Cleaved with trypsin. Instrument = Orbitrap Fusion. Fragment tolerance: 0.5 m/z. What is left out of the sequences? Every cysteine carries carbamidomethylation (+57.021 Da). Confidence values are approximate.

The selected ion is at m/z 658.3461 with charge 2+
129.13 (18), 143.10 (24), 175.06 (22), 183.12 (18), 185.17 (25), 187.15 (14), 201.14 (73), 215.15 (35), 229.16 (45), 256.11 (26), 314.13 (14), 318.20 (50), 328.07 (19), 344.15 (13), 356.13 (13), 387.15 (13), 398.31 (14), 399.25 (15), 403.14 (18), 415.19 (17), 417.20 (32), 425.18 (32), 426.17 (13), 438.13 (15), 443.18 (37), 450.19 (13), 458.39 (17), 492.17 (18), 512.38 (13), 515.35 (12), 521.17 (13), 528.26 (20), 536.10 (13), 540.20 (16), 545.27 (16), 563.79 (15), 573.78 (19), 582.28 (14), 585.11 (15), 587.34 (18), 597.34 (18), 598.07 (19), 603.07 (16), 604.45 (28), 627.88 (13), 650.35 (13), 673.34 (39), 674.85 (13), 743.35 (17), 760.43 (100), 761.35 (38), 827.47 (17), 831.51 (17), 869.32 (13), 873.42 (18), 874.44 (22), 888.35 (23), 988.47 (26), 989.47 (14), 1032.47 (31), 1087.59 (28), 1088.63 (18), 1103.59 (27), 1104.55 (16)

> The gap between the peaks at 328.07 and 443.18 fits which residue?
The interval measures 115.11 and matches aspartate (D), residue mass 115.03.

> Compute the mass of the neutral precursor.
It comes to 1314.678 Da, via (m/z − 1.00728) × 2.

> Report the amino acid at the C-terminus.
Lysine, symbol K.

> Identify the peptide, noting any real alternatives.
EVVDISGAQVNGK
Confidence: 99%

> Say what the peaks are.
{"y1-H2O": 129.13, "a2": 201.14, "b2": 229.16, "y3": 318.20, "b3": 328.07, "y4-H2O": 399.25, "a4": 415.19, "y4": 417.20, "b4-H2O": 425.18, "b4-H2O 13C": 426.17, "b4": 443.18, "a5 or y5-NH3": 528.26, "y5": 545.27, "y7": 673.34, "y8-NH3 or a8": 743.35, "y8": 760.43, "y8 13C": 761.35, "y9": 873.42, "y10": 988.47, "y10 13C": 989.47, "y11": 1087.59, "y11 13C": 1088.63}

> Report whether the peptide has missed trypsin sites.
No, none.